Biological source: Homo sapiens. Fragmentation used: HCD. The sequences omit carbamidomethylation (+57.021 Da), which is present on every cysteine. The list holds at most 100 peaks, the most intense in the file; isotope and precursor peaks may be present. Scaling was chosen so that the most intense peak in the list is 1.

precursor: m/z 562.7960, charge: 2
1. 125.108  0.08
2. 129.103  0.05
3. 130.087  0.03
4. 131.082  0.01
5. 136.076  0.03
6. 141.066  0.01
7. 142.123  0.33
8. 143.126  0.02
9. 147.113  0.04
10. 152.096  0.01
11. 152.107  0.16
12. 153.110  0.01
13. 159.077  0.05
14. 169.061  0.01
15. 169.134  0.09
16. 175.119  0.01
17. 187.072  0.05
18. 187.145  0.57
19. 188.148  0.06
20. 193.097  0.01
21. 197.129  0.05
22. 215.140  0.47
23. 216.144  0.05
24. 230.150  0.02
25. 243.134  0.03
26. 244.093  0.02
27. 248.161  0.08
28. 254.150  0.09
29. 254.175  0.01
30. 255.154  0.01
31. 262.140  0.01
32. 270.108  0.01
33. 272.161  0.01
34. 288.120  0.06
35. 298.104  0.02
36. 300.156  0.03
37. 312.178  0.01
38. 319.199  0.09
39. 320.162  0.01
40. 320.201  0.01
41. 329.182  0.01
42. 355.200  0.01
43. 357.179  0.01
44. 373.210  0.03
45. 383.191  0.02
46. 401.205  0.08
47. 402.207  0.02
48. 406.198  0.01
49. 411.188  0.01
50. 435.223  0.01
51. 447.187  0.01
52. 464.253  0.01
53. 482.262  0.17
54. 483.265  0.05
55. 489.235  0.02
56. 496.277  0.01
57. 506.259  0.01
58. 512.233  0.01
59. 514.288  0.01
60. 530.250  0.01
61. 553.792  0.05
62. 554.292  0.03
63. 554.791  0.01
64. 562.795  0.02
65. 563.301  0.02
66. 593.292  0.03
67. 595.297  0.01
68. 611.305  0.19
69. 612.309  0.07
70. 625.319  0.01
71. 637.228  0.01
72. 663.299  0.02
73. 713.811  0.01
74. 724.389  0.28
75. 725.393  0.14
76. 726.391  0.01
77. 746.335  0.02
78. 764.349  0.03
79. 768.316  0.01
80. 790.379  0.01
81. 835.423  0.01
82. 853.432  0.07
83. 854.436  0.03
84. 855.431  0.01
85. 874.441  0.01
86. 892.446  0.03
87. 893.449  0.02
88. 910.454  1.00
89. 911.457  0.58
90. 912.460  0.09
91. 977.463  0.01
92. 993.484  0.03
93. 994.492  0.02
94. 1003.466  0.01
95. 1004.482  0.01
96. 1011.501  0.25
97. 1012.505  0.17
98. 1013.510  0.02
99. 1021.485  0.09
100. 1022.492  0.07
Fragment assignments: {"147.113": "y1 +K", "248.161": "y2 +T", "319.199": "y3 +A", "482.262": "y4 +Y", "611.305": "y5 +E", "724.389": "y6 +L", "853.432": "y7 +E", "910.454": "y8 +G", "1011.501": "y9 +T", "506.259": "y9 2+", "215.140": "b2 +LT", "272.161": "b3 +G", "401.205": "b4 +E", "514.288": "b5 +L", "129.103": "y1-H2O", "130.087": "y1-NH3", "230.150": "y2-H2O", "464.253": "y4-H2O", "593.292": "y5-H2O", "835.423": "y7-H2O", "892.446": "y8-H2O", "993.484": "y9-H2O", "197.129": "b2-H2O", "254.150": "b3-H2O", "383.191": "b4-H2O", "496.277": "b5-H2O", "625.319": "b6-H2O", "187.145": "a2", "373.210": "a4", "553.792": "prec-H2O 2+", "562.795": "prec 2+", "131.082": "int(TG-CO)", "141.066": "int(TG-H2O)", "159.077": "int(TG)", "169.061": "int(GE-H2O)", "187.072": "int(GE)", "243.134": "int(EL)", "270.108": "int(TGE-H2O)", "288.120": "int(TGE)", "300.156": "int(GEL)", "406.198": "int(LEY)", "136.076": "Y immonium", "188.148": "a2 isotope", "216.144": "b2 isotope", "255.154": "b3-H2O isotope", "320.201": "y3 isotope", "402.207": "b4 isotope", "483.265": "y4 isotope", "554.292": "prec-H2O 2+ isotope", "554.791": "prec-H2O 2+ 2nd isotope", "563.301": "prec 2+ isotope", "612.309": "y5 isotope", "725.393": "y6 isotope", "726.391": "y6 2nd isotope", "854.436": "y7 isotope", "893.449": "y8-H2O isotope", "911.457": "y8 isotope", "912.460": "y8 2nd isotope", "994.492": "y9-H2O isotope", "1012.505": "y9 isotope", "1013.510": "y9 2nd isotope"}
Best hit: LTGELEYATK
Confidence: 0.99
Modified residues: none | Chemical formula: C50H81N11O18 | Error: +1.2 ppm | Taxon: Homo sapiens | Precursor neutral mass: 1123.577 Da